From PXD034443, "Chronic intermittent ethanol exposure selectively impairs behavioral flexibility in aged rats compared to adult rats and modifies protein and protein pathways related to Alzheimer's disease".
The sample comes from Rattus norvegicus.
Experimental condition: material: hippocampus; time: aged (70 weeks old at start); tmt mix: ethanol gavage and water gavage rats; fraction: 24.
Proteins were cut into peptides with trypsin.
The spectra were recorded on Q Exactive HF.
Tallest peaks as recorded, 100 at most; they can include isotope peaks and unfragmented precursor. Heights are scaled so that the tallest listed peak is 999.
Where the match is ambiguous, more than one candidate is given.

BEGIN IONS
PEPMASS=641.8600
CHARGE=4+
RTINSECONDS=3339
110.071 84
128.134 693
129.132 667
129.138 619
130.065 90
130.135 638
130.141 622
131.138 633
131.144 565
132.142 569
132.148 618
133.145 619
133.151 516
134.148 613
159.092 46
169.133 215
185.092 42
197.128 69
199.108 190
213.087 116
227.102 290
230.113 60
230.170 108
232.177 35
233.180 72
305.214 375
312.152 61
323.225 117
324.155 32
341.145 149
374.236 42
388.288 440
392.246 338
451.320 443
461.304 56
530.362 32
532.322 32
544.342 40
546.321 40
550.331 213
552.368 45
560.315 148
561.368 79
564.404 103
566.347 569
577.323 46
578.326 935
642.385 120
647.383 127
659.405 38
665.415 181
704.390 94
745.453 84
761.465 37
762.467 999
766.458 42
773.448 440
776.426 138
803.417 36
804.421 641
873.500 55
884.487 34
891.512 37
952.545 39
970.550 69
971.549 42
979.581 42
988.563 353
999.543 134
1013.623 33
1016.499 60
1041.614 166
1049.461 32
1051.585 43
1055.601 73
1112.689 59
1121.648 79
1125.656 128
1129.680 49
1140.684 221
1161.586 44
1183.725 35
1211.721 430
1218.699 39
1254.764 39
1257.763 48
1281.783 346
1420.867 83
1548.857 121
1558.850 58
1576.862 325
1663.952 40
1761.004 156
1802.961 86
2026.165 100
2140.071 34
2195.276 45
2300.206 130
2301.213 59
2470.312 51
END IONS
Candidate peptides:
- [+304.2071]-SWPEPDQK[+304.2071]PEPVDK[+304.2071] (0.99)
Mods: a TMTpro tag on the N-terminus, a TMTpro tag on K8 and a TMTpro tag on K14 | Formula: C98[13C]21H185N21[15N]6O34 | Calculated mass: 2563.4104 Da | Precursor mass error: +0.2 ppm | Bonds covered: 12 of 13 | Organism: Rattus norvegicus | Neutral mass: 2563.411 Da
Fragment matches:
y4+	762.467
b2+	578.326
reporter ion	128.134
reporter ion	129.132
b4+	804.421
reporter ion	130.135
reporter ion	131.138
reporter ion	130.141
reporter ion	129.138
reporter ion	133.145
reporter ion	132.148
reporter ion	134.148
reporter ion	132.142
y2+	566.347
reporter ion	131.144
reporter ion	133.151
y1+	451.320
internal PDQK[+304.2071]	773.448
intact tag	305.214
y6+	988.563
b1+	392.246
b8+	1576.862
internal PE	227.102
internal PV-CO	169.133
a2+	550.331
internal PE-CO	199.108
y3+	665.415
y10+	1761.004
internal PDQ	341.145
b2-H2O+	560.315
a4+	776.426
internal PEPDQK[+304.2071]	999.543
a3+	647.383
a8+	1548.857
internal PD	213.087
b10+	1802.961
y7+	1420.867
internal QK[+304.2071]	561.368
internal PV	197.128
y6-H2O+	970.550
b6+	1016.499
b8-H2O+	1558.850
y5-H2O+	873.500
imm(W)	159.092
y6-H2O+ isotope	971.549
y8-NH3++	766.458
internal PD-CO	185.092
y9+	1663.952
internal K[+304.2071]PE	659.405
y5+	891.512
internal K[+304.2071]P	530.362
internal PEP	324.155